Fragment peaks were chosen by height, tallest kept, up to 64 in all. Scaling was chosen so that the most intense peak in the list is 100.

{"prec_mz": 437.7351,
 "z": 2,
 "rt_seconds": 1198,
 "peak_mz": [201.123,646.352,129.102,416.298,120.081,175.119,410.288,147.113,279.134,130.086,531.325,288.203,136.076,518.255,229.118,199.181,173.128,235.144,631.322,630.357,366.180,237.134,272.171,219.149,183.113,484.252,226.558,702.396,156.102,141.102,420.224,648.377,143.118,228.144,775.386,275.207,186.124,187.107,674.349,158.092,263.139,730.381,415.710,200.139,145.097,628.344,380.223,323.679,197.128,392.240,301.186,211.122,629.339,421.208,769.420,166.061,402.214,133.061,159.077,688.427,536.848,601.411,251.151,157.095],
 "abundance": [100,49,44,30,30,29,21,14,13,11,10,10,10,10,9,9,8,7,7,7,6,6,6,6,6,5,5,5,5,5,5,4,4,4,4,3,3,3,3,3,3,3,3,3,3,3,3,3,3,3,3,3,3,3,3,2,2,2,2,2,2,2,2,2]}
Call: LDDDRLK (moderate)
Measured neutral mass: 873.456 Da
Matched peaks:
147.113  y1
416.298  y3
531.325  y4
646.352  y5
323.679  y5^2+
229.118  b2
129.102  y1-18
130.086  y1-17
628.344  y5-18
201.123  a2

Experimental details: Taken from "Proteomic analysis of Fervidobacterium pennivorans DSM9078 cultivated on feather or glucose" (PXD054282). The sample comes from Fervidobacterium pennivorans DSM 9078. Recorded for this sample: strain: DSM 9078; genome: CP003260. Digestion: trypsin. Data were collected on Orbitrap Exploris 480.